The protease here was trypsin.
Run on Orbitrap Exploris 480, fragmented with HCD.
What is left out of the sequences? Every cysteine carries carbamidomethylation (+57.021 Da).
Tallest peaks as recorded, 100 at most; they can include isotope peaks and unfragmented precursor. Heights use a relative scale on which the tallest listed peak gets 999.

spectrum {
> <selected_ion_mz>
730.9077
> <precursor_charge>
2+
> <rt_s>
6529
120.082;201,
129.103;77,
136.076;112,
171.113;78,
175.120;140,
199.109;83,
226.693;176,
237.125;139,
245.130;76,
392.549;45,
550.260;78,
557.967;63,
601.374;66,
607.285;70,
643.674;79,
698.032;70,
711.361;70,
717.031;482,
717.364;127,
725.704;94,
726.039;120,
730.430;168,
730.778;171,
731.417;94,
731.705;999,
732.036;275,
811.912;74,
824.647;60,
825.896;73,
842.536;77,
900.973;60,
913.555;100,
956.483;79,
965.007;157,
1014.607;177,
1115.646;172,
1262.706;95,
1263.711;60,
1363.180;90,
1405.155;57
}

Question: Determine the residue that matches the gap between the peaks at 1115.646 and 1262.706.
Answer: The step is 147.060; phenylalanine (F) has residue mass 147.068 and matches it.

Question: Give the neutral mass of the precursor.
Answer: From (m/z − 1.00728) × 2 we get 1459.801 Da.

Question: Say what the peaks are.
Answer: 175.12 -> y1, 601.37 -> y5, 913.56 -> y8, 1014.61 -> y9, 1115.65 -> y10, 1262.71 -> y11, 199.11 -> b2, 171.11 -> a2, 120.08 -> imm(F), 1263.71 -> y11 iso1

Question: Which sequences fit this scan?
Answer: TPFTTAQLLALER - near certain

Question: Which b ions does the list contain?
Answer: b2.

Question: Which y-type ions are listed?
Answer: y1, y5, y8, y9, y10 and y11.